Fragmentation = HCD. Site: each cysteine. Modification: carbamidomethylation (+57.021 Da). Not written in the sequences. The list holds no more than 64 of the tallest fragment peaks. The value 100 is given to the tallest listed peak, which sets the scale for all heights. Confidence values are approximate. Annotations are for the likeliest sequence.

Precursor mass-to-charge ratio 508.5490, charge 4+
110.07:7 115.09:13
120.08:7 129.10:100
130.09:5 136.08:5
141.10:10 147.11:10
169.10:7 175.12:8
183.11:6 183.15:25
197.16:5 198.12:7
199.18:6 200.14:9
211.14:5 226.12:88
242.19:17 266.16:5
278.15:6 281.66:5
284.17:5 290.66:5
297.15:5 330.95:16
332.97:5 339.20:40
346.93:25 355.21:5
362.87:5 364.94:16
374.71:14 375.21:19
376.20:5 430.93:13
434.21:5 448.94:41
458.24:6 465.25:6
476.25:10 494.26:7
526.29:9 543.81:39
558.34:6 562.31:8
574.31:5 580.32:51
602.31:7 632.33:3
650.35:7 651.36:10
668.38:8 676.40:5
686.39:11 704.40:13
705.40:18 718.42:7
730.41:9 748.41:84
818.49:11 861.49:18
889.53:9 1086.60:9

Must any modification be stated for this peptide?
No, there is none to report.

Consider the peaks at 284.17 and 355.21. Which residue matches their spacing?
A residue mass of 71.04, that of alanine (A), matches the observed gap of 71.04.

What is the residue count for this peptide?
The peptide has 19 residues.

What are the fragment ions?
{"110.07": "immonium H", "129.10": "y1-H2O", "130.09": "y1-NH3", "147.11": "y1", "242.19": "b2", "266.16": "y2-H2O", "284.17": "y2", "290.66": "y5(2+)", "297.15": "int. APQ", "339.20": "int. IPQ", "355.21": "y3", "362.87": "y10(3+)", "374.71": "y7(2+)", "434.21": "int. PQAH", "465.25": "int. PAPQA", "494.26": "int. PPPTT", "543.81": "y10(2+)", "580.32": "y5", "602.31": "int. PAPQAH", "651.36": "y6", "718.42": "b7-NH3", "748.41": "y7", "861.49": "y8", "1086.60": "y10"}

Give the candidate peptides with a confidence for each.
IKPPPTTPIPQLPAPQAHK
Certainty: very strong

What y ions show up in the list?
y1, y2, y3, y5, y6, y7, y8 and y10.

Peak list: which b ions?
b2.

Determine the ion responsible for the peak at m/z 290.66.
What appears at m/z 290.66 is y5(2+), namely the last 5 residues (PQAHK), charge 2+.

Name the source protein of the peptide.
Arginine-glutamic acid dipeptide repeats protein (RERE, Q9P2R6), residues 928 to 946.